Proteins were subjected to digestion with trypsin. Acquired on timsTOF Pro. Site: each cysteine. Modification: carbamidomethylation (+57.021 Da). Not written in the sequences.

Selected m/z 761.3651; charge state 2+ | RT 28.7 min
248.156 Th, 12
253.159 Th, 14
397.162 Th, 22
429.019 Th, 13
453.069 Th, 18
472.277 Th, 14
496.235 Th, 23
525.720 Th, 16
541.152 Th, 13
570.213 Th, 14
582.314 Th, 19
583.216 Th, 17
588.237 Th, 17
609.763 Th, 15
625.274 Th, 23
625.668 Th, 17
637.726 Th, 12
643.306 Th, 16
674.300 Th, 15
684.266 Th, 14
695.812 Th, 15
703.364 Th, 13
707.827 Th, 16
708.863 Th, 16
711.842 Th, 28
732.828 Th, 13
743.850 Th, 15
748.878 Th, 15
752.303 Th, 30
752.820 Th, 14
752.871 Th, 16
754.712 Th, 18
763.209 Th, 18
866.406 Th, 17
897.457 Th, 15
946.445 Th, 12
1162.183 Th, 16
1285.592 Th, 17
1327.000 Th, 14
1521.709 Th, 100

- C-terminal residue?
  Arginine [R].

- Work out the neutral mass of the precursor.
  Neutral mass: 1520.716 Da; formula: (m/z − 1.00728) × 2.

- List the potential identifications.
  VHCVEPPLTGPCR
Conf.: 0.85
Not ruled out: VHCVEPPITGPCR - 0.10

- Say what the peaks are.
  397.162 b(3)+, 496.235 b(4)+, 625.274 b(5)+, 643.306 y(11)++, 674.300 b(12)++, 703.364 y(6)+, 711.842 y(12)++, 897.457 y(8)+, 1285.592 y(11)+

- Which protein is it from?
  Low-density lipoprotein receptor-related protein 11 (LOC113079037, A0A6P6NCM5, Carassius auratus), residues 378 to 390; the same sequence is also encoded elsewhere (other genes: 13).

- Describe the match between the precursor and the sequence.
  The m/z calculates to 761.3687, so the error is -4.7 ppm.

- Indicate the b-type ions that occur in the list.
  b3, b4, b5 and b12.

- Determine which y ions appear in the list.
  y6, y8, y11 and y12.